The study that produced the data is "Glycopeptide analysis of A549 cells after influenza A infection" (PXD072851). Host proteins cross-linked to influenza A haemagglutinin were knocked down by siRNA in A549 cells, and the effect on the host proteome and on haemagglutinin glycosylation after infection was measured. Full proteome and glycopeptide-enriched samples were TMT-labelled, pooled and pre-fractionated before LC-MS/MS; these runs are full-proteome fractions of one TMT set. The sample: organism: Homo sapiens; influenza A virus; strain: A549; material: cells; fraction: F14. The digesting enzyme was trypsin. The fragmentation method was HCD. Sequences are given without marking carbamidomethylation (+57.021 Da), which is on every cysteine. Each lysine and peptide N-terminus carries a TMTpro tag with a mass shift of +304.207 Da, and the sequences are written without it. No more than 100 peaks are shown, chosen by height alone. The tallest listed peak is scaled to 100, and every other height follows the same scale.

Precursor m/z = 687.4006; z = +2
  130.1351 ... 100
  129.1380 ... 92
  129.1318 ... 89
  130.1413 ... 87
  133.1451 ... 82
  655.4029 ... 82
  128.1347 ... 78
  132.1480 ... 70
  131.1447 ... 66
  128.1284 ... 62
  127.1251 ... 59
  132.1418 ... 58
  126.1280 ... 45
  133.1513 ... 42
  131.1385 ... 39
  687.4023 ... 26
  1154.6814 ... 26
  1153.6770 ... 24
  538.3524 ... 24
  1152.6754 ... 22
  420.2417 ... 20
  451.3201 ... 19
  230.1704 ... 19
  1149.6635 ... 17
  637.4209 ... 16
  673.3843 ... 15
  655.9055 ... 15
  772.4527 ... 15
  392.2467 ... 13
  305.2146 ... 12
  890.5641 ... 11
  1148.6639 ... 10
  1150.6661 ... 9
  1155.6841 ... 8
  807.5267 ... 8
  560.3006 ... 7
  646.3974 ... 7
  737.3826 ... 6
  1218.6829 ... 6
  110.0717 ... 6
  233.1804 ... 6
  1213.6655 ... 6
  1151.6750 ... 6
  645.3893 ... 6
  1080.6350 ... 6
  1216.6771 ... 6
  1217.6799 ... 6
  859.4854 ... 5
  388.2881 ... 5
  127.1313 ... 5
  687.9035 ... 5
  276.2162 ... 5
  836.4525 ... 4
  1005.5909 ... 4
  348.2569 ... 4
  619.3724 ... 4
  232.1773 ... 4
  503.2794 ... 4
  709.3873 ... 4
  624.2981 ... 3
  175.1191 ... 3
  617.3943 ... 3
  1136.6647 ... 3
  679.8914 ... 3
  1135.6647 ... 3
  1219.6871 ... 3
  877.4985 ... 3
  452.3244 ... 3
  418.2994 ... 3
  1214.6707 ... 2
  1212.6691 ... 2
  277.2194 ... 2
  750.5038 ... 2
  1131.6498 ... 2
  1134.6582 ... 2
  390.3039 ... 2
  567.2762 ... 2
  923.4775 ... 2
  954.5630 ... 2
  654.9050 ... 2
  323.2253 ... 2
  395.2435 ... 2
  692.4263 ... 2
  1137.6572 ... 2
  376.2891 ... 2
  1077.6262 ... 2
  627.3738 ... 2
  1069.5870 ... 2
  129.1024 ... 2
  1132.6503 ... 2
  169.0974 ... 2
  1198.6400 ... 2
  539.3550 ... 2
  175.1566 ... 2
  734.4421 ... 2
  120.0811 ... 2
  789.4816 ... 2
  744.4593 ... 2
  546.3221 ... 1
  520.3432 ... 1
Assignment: DM(+15.99)GIVSK
Conf.: very strong
Not ruled out: none in contention
Intensity explained: 82%
Backbone bonds with an ion: 6 of 6
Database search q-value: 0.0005
Observed mass: 1372.787 Da
Stretches of unproven order: none
Interpreted peaks: 126.1280: reporter ion, 127.1251: reporter ion, 127.1313: reporter ion, 128.1284: reporter ion, 128.1347: reporter ion, 129.1318: reporter ion, 129.1380: reporter ion, 130.1351: reporter ion, 130.1413: reporter ion, 131.1385: reporter ion, 131.1447: reporter ion, 132.1418: reporter ion, 132.1480: reporter ion, 133.1451: reporter ion, 133.1513: reporter ion, 305.2146: intact tag, 392.2467: a1, 420.2417: b1, 451.3201: y1, 452.3244: y1 isotope, 503.2794: b2-CH4SO, 520.3432: y2-H2O, 538.3524: y2, 539.3550: y2 isotope, 560.3006: b3-CH4SO, 567.2762: b2, 624.2981: b3, 637.4209: y3, 655.4029: prec-CH4SO++, 655.9055: prec-CH4SO++ isotope, 673.3843: b4-CH4SO, 687.4023: prec++, 687.9035: prec++ isotope, 709.3873: a4, 737.3826: b4, 750.5038: y4, 772.4527: b5-CH4SO, 807.5267: y5, 836.4525: b5, 859.4854: b6-CH4SO, 890.5641: y6-CH4SO, 923.4775: b6, 954.5630: y6